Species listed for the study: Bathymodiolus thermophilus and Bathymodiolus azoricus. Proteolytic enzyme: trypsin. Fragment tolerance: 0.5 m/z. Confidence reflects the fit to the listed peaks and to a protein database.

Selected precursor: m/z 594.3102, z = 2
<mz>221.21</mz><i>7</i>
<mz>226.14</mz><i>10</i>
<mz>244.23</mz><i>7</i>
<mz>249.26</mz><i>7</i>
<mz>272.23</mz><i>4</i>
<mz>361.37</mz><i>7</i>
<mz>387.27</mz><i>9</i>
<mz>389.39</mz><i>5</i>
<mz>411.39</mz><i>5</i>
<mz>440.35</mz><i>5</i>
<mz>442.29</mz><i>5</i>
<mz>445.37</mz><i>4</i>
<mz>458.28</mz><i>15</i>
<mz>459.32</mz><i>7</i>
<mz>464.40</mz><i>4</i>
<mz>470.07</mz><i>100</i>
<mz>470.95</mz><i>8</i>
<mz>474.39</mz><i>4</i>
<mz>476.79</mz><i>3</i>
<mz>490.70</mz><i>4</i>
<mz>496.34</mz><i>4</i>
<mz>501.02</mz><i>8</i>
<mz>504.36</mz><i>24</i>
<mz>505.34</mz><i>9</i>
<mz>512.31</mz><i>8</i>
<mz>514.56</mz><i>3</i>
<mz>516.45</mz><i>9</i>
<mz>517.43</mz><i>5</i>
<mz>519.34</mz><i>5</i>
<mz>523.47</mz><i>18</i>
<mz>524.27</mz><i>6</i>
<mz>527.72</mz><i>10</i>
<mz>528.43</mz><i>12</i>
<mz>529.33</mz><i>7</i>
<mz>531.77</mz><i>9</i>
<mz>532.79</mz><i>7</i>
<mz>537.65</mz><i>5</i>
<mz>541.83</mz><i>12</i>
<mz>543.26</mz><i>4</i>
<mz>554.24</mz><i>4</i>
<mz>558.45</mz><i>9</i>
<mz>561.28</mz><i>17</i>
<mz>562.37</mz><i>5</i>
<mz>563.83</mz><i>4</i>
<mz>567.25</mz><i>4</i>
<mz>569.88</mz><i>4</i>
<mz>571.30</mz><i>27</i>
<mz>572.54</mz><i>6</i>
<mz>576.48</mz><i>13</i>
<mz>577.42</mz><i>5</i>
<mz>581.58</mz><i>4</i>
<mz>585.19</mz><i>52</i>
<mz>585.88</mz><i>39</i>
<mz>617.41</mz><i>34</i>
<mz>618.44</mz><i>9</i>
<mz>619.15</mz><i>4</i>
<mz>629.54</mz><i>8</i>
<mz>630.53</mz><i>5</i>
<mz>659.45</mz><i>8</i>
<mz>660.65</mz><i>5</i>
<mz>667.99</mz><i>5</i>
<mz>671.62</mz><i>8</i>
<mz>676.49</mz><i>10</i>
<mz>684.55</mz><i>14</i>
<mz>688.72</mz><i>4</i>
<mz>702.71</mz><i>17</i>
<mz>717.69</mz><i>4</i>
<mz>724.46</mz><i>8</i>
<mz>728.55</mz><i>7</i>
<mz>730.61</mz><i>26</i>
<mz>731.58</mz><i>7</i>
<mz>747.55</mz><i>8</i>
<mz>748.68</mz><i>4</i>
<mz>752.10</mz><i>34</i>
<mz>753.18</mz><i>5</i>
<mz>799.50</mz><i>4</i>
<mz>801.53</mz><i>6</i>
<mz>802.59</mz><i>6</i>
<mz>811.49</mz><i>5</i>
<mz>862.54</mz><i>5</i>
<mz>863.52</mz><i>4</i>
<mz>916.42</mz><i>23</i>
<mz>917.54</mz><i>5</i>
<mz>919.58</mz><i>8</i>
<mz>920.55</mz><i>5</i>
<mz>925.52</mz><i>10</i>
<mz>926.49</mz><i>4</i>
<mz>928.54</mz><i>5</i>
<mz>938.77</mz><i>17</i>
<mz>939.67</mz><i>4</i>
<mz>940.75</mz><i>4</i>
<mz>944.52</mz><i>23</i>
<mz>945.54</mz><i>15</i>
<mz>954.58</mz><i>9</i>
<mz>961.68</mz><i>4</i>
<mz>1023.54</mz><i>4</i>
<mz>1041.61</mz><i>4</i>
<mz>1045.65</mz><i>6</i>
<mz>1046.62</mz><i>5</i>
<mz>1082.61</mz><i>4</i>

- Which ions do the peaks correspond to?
  389.39: y3
504.36: y4
617.41: y5
730.61: y6
801.53: y7
1045.65: y9
523.47: y9++
272.23: b3
387.27: b4
458.28: b5
571.30: b6
684.55: b7
799.50: b8
928.54: b9
1041.61: b10
440.35: b5-H2O
1023.54: b10-H2O
244.23: a3
585.19: prec-H2O++
505.34: y4 M+1
618.44: y5 M+1
731.58: y6 M+1
1046.62: y9 M+1

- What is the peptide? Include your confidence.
  AAEDAIIDELK, secure, 99%

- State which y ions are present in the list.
  y3, y4, y5, y6, y7 and y9.

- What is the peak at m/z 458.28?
  The peak at m/z 458.28 belongs to b5, i.e. the first 5 residues (AAEDA), charge 1+.

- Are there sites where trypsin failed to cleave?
  Missed cleavages: none.